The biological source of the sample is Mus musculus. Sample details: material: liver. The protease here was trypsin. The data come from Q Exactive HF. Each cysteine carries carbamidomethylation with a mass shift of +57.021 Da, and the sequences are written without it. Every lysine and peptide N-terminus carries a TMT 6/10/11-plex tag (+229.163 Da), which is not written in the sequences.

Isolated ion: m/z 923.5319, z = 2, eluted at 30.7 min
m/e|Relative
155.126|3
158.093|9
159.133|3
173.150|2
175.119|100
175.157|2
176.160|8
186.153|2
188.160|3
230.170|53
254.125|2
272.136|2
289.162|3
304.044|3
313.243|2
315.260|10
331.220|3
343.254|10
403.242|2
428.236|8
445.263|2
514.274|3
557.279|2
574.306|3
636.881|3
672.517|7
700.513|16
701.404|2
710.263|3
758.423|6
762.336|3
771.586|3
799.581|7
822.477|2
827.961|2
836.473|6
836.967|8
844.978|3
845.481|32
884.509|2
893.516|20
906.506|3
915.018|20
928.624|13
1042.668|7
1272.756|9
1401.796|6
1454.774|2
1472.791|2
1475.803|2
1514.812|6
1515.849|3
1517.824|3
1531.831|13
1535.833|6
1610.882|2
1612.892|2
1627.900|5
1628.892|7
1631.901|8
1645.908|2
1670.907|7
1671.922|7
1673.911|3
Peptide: IKVENTEENRR 99%
Chemical formula: C72[13C]8H138N22[15N]2O25
Precursor error: +1.0 ppm
Explained intensity: 62%
Cleavages seen: 9 of 10
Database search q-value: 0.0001
Protein's organism: Mus musculus
Neutral mass: 1845.049 Da
Order not fixed by the main ion series: T6-E7
Peak annotations:
y1-NH3 158.09
y1 175.12
intact tag 230.17
a1 315.26
y2 331.22
b1 343.25
y3-NH3 428.24
y3 445.26
y4-NH3 557.28
y4 574.31
b7^2 636.88
a2 672.52
b2 700.51
b8^2 701.40
b9^2 758.42
a3 771.59
b3 799.58
b10-NH3^2 827.96
b10^2 836.47
p-NH3^2 915.02
b4 928.62
b5 1042.67
b7 1272.76
b8 1401.80
b9 1515.85